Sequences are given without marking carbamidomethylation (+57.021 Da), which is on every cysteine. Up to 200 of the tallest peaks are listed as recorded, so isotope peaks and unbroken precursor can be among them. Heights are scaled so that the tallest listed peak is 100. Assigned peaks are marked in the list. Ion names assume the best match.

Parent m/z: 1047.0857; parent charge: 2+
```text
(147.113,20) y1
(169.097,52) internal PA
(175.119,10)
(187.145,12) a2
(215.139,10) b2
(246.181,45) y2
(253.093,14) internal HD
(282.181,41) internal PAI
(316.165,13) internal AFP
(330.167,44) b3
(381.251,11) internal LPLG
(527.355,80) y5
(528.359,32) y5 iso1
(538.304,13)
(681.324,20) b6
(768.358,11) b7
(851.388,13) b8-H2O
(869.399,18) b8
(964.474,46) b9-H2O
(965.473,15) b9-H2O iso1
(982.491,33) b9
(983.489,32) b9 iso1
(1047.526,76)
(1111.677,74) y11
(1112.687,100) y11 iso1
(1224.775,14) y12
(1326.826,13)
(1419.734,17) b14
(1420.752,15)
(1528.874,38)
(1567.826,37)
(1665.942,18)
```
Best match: TLDVHDSTLPLGVAFPAIVK
Confidence: 99%
Competing matches: none found
PTMs: none
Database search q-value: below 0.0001
Measured neutral mass: 2092.157 Da

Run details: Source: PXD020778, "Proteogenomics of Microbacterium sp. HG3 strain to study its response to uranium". The sample comes from Microbacterium sp. enzyme=trypsin. Analysis was carried out on Q Exactive HF.